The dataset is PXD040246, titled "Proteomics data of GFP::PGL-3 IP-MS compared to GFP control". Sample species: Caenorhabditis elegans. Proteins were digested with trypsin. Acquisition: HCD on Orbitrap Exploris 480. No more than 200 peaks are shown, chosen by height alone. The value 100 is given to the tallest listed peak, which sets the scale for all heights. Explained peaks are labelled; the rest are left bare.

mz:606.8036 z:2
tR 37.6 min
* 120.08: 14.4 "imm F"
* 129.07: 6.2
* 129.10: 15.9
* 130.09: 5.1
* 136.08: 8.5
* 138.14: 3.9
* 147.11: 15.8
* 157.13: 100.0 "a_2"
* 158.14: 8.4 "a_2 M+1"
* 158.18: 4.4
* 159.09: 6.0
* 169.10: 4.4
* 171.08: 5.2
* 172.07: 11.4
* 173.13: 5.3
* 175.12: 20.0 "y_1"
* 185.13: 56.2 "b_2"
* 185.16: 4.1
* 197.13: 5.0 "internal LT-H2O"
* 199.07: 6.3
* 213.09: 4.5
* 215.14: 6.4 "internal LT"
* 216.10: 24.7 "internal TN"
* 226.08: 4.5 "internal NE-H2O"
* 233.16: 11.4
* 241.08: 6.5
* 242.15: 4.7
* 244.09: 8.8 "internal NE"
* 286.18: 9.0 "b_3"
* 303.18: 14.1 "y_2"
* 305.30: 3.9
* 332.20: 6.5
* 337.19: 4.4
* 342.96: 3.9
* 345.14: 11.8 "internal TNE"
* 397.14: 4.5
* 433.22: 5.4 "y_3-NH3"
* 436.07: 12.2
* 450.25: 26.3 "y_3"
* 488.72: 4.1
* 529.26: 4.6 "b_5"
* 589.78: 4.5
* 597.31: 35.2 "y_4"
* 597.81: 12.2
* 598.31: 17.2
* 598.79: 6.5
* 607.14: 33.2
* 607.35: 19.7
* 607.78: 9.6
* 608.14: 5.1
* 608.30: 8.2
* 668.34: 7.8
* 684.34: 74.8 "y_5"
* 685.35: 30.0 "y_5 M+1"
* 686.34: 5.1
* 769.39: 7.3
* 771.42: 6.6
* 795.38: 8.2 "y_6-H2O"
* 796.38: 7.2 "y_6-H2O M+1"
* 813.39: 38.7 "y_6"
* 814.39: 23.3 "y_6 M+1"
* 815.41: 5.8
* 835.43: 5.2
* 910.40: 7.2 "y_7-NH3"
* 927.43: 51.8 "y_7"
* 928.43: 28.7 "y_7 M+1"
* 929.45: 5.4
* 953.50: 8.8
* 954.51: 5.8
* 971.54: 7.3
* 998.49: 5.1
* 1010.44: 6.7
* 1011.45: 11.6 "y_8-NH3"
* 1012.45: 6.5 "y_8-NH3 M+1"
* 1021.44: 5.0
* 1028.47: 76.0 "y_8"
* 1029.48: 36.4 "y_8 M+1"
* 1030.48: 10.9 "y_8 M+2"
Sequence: ALTNESFFQR
Confidence: near certain
Modifications: none; Elemental formula: C54H81N15O17; Calculated mass: 1211.5935 Da; Matched intensity: 68%; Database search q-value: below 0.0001; Species: Caenorhabditis elegans; Neutral mass: 1211.593 Da; Order not fixed by the main ion series: A1-L2